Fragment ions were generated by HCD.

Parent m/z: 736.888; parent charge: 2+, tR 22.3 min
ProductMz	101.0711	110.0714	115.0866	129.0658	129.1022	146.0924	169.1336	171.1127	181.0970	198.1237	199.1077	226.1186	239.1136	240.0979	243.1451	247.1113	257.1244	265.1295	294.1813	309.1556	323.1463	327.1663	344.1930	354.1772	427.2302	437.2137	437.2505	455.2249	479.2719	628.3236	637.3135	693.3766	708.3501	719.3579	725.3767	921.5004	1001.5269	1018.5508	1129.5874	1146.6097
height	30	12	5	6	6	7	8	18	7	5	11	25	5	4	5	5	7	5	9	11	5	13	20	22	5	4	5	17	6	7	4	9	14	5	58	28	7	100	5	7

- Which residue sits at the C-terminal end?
  Methionine, M.

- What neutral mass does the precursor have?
  Evaluating 2 × (m/z − 1.00728) gives 1471.761 Da.

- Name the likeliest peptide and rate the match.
  TPQQPPVPPQRPM (0.99)

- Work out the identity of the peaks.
  101.07  immonium Q
171.11  a2
181.10  b2-H2O
198.12  internal PQ-CO
199.11  b2
226.12  internal PQ
247.11  y2
257.12  internal QQ
294.18  internal PPV
309.16  b3-H2O
327.17  b3
354.18  internal PQQ
427.23  a4
437.21  b4-H2O
455.22  b4
479.27  internal PPQR
628.32  y5
708.35  y6-NH3
725.38  y6
921.50  y8
1001.53  y9-NH3
1018.55  y9
1129.59  y10-NH3
1146.61  y10

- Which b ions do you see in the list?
  b2, b3 and b4.